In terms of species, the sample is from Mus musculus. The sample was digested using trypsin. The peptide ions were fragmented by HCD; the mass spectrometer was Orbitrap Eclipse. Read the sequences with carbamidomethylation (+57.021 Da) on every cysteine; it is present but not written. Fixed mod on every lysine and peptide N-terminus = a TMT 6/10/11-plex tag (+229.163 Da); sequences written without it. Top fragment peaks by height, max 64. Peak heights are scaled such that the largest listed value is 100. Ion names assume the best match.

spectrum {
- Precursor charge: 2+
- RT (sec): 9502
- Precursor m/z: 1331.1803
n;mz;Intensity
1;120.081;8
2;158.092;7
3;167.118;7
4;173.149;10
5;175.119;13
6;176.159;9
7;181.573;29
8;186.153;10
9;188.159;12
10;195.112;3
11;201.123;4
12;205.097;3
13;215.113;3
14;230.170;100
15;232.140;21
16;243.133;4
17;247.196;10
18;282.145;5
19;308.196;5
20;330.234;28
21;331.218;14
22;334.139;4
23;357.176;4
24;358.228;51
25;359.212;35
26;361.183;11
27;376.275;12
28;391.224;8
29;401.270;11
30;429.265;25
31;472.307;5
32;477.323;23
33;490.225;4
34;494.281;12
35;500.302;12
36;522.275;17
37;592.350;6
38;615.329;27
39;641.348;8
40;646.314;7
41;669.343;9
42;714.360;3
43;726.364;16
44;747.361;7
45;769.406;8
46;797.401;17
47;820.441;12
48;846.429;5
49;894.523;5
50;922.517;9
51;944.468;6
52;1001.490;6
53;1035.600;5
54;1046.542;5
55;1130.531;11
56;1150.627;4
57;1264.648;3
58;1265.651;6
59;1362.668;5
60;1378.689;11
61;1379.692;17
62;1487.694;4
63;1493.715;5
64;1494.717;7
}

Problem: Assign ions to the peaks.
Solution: 376.275 (y1), 477.323 (y2), 592.350 (y3), 820.441 (y5), 359.212 (b1), 522.275 (b2), 669.343 (b3), 726.364 (b4), 797.401 (b5), 944.468 (b6), 1001.490 (b7), 1130.531 (b8), 331.218 (a1), 494.281 (a2), 641.348 (a3), 769.406 (a5), 334.139 (internal-FGE), 357.176 (internal-IEN), 120.081 (immonium F), 230.170 (cleaved tag)

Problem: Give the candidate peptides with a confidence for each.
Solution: EYFGAFGEIENIELPMDTK
ID confidence: very strong

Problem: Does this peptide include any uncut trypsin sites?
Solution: There are none.

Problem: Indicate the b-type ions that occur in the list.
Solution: b1, b2, b3, b4, b5, b6, b7 and b8.

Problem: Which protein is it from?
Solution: Heterogeneous nuclear ribonucleoprotein D-like (Hnrnpdl, Q9Z130), residues 132 to 150.

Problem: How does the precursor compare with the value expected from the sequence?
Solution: Using the theoretical m/z of 1331.1798, one obtains an error of +0.4 ppm.